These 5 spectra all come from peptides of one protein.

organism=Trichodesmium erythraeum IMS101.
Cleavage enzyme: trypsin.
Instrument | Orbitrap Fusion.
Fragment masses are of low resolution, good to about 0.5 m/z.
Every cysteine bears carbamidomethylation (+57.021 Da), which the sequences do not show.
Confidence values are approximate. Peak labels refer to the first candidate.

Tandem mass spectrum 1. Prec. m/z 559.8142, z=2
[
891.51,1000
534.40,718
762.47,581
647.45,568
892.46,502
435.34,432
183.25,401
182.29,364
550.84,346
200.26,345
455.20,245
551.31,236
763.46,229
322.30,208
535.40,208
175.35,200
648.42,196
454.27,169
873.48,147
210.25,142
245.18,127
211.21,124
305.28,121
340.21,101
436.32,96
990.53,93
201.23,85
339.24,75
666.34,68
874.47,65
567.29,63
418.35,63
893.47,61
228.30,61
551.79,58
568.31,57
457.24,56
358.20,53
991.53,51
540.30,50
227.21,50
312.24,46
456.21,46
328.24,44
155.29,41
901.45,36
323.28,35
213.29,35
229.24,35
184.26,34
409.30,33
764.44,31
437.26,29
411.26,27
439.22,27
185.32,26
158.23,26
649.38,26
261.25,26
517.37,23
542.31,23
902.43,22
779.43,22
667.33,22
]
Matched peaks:
175.35: y1+ +R
322.30: y2+ +F
435.34: y3+ +I
534.40: y4+ +V
647.45: y5+ +I
762.47: y6+ +D
891.51: y7+ +E
990.53: y8+ +V
228.30: b2+ +QV
158.23: y1-NH3+
305.28: y2-NH3+
418.35: y3-NH3+
517.37: y4-NH3+
873.48: y7-H2O+
210.25: b2-H2O+
339.24: b3-H2O+
340.21: b3-NH3+
454.27: b4-H2O+
455.20: b4-NH3+
567.29: b5-H2O+
666.34: b6-H2O+
779.43: b7-H2O+
200.26: a2+
550.84: precursor-H2O++
436.32: y3+ M+1
456.21: b4-NH3+ M+1
535.40: y4+ M+1
648.42: y5+ M+1
763.46: y6+ M+1
892.46: y7+ M+1
991.53: y8+ M+1
Likeliest peptide: QVEDIVIFR
Conf.: very strong, 99%
Alternative assignments: none in contention

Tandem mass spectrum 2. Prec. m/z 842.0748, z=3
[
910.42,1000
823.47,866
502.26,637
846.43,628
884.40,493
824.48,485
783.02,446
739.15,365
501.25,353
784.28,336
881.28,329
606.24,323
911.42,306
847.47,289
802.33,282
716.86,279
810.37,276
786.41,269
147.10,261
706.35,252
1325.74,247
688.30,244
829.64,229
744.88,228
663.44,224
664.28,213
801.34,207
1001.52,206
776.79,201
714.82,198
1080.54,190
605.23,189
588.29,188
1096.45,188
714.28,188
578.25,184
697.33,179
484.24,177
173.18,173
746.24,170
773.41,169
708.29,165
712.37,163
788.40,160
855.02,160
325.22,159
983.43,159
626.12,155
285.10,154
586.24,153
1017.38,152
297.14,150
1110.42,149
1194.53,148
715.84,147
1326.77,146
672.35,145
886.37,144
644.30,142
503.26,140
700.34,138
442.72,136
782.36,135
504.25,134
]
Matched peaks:
147.10: y1+ +K
605.23: y5+
706.35: y6+ +T
910.42: y8+ +GM[Oxidation]
1080.54: y10+ +GI
1194.53: y11+ +N
586.24: b5+
714.28: b6+ +Q
801.34: b7+ +S
1001.52: b9+ +IS
501.25: b9++
588.29: y5-NH3+
688.30: y6-H2O+
784.28: b7-NH3+
983.43: b9-H2O+
1096.45: b10-H2O+
773.41: a7+
911.42: y8+ M+1
Likeliest peptide: IDKDNQSISITDNGIGM[Oxidation]TTDEIK
Conf.: very strong, 99%
Alternative assignments: none in contention

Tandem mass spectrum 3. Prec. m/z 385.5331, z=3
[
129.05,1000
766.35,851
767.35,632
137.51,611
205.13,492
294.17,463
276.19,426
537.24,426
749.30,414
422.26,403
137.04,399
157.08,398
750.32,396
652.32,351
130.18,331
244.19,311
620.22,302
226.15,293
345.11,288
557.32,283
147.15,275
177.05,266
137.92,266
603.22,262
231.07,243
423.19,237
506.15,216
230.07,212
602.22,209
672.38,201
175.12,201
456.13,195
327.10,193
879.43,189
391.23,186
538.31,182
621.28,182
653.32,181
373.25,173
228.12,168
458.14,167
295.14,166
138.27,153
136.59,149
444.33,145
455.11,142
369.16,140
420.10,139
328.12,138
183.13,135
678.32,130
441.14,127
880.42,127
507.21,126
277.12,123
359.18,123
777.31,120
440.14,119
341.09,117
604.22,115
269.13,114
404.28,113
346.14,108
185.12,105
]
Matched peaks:
147.15: y1+ +K
294.17: y2+ +F
422.26: y3+ +K
537.24: y4+ +D
269.13: y4++
652.32: y5+ +D
766.35: y6+ +N
879.43: y7+ +L
440.14: y7++
205.13: b2+ +FG
129.05: y1-H2O+
404.28: y3-H2O+
177.05: a2+
276.19: b3+ or y2-H2O+
538.31: y4+ M+1
653.32: y5+ M+1
880.42: y7+ M+1
Likeliest peptide: FGALNDDKFK
Conf.: very strong, 99%
Alternative assignments: none in contention

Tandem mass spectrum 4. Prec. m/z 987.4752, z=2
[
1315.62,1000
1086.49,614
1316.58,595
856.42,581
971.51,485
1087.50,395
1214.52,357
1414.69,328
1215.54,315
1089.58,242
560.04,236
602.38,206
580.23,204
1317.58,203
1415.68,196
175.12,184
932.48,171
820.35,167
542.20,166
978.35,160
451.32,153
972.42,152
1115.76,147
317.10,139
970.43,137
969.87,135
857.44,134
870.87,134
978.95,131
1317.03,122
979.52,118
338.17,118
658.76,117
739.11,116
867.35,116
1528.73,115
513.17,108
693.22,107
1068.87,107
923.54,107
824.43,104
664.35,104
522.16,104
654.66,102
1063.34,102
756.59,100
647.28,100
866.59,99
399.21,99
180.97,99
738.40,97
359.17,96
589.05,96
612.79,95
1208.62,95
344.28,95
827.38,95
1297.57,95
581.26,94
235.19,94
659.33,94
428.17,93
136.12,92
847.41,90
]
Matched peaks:
175.12: y1+ +R
338.17: y2+ +Y
451.32: y3+ +L
580.23: y4+ +E
693.22: y5+ +L
856.42: y6+ +Y
971.51: y7+ +D
1086.49: y8+ +D
1214.52: y9+ +K
1315.62: y10+ +T
1414.69: y11+ +V
1528.73: y12+ +N
659.33: b6+
1297.57: y10-H2O+
428.17: b4-H2O+
542.20: b5-H2O+
978.35: precursor-H2O++
136.12: immonium Y
581.26: y4+ M+1
857.44: y6+ M+1
972.42: y7+ M+1
1087.50: y8+ M+1
1215.54: y9+ M+1
1316.58: y10+ M+1
1415.68: y11+ M+1
Likeliest peptide: ESTQNVTKDDYLELYR
Conf.: very strong, 99%
Alternative assignments: none in contention

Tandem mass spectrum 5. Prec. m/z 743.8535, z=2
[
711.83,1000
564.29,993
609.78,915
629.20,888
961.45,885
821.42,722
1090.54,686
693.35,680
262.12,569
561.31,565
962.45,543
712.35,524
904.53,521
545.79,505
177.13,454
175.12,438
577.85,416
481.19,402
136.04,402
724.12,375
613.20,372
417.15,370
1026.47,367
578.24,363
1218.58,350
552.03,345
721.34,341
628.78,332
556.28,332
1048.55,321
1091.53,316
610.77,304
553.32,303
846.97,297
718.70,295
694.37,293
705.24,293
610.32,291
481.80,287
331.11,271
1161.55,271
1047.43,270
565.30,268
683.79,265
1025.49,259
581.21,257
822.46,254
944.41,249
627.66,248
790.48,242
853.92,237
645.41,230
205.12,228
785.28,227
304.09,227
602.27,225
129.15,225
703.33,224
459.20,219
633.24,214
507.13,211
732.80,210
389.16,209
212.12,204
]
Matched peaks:
175.12: y1+ +R
304.09: y2+ +E
417.15: y3+ +I
564.29: y4+ +F
693.35: y5+ +E
821.42: y6+ +K
1025.49: y8+ +GM[Oxidation]
577.85: y9++ +E
613.20: y10++ +A
205.12: b2+ +GF
262.12: b3+ +G
177.13: a2+
565.30: y4+ M+1
694.37: y5+ M+1
822.46: y6+ M+1
Likeliest peptide: GFGAEGM[Oxidation]KEFIER
Conf.: very strong, 99%
Alternative assignments: none in contention

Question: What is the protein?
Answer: ATP-binding region, ATPase-like (Tery_4127, Q10X89).

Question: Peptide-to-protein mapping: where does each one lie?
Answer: IDKDNQSISITDNGIGMTTDEIK (69-91), ESTQNVTKDDYLELYR (221-236), FGALNDDKFK (366-375), QVEDIVIFR (377-385), GFGAEGMKEFIER (644-656).

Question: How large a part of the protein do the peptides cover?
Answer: Sequence coverage: 71/669 residues, 11%.